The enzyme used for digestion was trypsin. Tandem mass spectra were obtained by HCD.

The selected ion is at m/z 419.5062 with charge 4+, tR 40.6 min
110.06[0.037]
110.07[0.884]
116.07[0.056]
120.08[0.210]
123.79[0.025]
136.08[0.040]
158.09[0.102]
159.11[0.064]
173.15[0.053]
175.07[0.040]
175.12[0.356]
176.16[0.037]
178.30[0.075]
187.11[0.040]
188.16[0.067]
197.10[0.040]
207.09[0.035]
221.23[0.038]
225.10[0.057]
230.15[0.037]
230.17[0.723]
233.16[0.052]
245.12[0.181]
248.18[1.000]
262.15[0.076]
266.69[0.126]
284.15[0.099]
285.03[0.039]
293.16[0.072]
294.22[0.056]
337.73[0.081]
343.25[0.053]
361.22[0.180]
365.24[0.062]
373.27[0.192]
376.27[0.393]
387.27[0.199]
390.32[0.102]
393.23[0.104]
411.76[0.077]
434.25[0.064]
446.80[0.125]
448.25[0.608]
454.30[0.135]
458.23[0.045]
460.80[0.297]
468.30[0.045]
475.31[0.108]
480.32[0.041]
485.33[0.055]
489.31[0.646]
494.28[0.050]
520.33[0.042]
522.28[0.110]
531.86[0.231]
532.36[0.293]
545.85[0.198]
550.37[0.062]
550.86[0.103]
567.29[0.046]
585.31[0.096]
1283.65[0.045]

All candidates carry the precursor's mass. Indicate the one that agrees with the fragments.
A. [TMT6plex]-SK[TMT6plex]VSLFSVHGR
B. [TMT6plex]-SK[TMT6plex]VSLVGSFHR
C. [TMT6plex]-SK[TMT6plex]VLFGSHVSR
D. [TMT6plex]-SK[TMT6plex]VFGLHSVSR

D
Matches (b and y ions) = 3 for A, 3 for B, 8 for C and 11 for D.

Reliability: 99%
Matched peaks: {"110.07": "immonium H", "120.08": "immonium F", "158.09": "y1-NH3", "159.11": "SV-CO internal", "175.12": "y1", "187.11": "SV internal", "197.10": "HS-CO internal", "207.09": "HS-H2O internal", "225.10": "HS internal", "230.17": "tag ion", "245.12": "y2-NH3", "262.15": "y2", "284.15": "y5-H2O^2", "293.16": "y5^2", "337.73": "b2^2", "361.22": "y3", "387.27": "b3^2", "448.25": "y4", "460.80": "b4^2", "489.31": "b5^2", "545.85": "b6^2", "585.31": "y5"}